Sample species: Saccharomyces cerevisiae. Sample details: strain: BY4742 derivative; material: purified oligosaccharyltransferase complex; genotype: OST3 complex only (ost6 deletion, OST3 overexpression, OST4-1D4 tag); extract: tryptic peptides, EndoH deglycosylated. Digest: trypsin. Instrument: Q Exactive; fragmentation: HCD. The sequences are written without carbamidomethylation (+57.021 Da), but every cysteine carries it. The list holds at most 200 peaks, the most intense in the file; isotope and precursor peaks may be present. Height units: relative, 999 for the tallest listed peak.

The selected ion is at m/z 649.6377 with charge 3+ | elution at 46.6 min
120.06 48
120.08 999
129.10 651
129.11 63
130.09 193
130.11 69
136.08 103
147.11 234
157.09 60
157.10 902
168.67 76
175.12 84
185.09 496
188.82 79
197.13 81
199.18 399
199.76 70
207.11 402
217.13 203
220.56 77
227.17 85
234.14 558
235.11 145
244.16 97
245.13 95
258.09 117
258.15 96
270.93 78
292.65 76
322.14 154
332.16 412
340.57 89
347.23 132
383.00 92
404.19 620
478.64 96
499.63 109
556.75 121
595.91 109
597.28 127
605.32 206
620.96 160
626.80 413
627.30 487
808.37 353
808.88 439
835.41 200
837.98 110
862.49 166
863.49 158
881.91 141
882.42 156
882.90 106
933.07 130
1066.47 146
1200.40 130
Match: SPFSSFTKDDTENGSLSK
P(correct): 90%
Chemical formula: C83H127N21O33; Calculated monoisotopic mass: 1945.8905 Da; Cleavages seen: 8 of 17; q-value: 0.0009; Precursor neutral mass: 1945.891 Da
Fragment matches:
120.08  imm. F
129.10  y_1-H2O
130.09  y_1-NH3
130.11  y_1-H2O isotope
147.11  y_1
157.10  a_2
185.09  b_2
207.11  FS-CO internal
217.13  PF-CO internal
234.14  y_2
235.11  FS internal
245.13  PF internal
258.15  GSL internal
322.14  FSS internal
332.16  b_3
347.23  y_3
556.75  b_10²⁺
597.28  y_11²⁺
605.32  y_6
808.37  y_15²⁺
808.88  y_15²⁺ isotope
835.41  y_8
881.91  y_16²⁺
882.42  y_16²⁺ isotope